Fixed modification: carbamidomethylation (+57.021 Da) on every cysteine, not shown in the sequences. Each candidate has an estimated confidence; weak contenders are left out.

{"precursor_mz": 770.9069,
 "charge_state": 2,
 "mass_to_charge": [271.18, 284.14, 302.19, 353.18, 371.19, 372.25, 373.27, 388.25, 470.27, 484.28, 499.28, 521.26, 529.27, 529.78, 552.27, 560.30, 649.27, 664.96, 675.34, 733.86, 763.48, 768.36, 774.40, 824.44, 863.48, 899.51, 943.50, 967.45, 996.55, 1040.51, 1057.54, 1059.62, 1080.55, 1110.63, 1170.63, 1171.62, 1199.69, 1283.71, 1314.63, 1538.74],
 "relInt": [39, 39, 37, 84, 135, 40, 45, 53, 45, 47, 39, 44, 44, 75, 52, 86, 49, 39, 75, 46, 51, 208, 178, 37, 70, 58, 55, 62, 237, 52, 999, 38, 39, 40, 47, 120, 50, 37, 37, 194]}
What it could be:
1. EQILPWVDNIASR (highly likely, 90%)
Modified residues: none
Mass error: -3.4 ppm
Cleavages seen: 5 of 12
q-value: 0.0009
Interpreted peaks:
b3-H2O 353.18
b3 371.19
b4 484.28
y9++ 529.27
y6 675.34
y7 774.40
y9-NH3 1040.51
y9 1057.54
y10 1170.63
y11 1283.71

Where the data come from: Sampled organism(s): Mus musculus. Conditions of this sample: material: sperm from caudal epididymis; time: 8 weeks old; multiplexed genotypes: Tmem232 knockout and wild type. Cleaved with trypsin. The instrument used was timsTOF Pro. Where isotope peaks gave a fragment's charge, it was converted to its singly charged m/z.